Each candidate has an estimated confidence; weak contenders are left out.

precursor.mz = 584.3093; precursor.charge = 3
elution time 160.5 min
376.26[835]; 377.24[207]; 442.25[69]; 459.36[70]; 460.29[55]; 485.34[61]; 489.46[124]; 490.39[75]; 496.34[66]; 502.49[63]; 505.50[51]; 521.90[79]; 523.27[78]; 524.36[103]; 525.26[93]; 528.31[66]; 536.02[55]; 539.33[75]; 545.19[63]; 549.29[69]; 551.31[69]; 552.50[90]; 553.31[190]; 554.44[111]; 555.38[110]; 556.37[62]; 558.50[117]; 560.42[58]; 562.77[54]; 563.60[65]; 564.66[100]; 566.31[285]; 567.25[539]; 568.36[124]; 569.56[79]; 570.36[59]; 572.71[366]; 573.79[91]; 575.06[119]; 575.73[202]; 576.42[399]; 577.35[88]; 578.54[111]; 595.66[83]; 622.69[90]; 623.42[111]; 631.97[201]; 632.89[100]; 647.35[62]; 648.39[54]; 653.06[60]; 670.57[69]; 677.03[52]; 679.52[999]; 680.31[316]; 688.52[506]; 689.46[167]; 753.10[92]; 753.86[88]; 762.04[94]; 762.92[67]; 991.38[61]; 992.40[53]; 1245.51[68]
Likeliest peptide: DLNSDMDSILASLK[TMT6plex] 99%
PTMs: a TMT 6/10/11-plex tag on K14
Formula: C71[13C]4H128N17[15N]O27S
Calculated mass: 1749.9022 Da
Precursor mass error: +2.2 ppm
Bond coverage: 7 of 13
Source protein: Trifunctional enzyme subunit alpha, mitochondrial (HADHA, P40939)
Stretches of unproven order: D1-L2, N3-D5, M6-I9
Peak labels: y1+ = 376.26 | y1+ 13C = 377.24 | y2+ = 489.46 | b9++ = 496.34 | b5-NH3+ = 528.31 | b5+ = 545.19 | y3-H2O+ = 558.50 | y3+ = 576.42 | y3+ 13C = 577.35 | precursor-H2O+++ = 578.54 | b12++ = 631.97 | y4+ = 647.35 | b13-H2O++ = 679.52 | b13++ = 688.52 | y12-H2O++ = 753.10 | y12++ = 762.04 | b9+ = 991.38 | b12-NH3+ = 1245.51

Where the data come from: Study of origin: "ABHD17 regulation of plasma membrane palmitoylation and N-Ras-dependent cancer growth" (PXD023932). The sample under study is from Homo sapiens. Sample details: strain: OCI-AML3; material: cells. Proteolysis was carried out with trypsin. Tandem mass spectra were obtained by CID. MS2 resolution: low (0.5 m/z tolerance).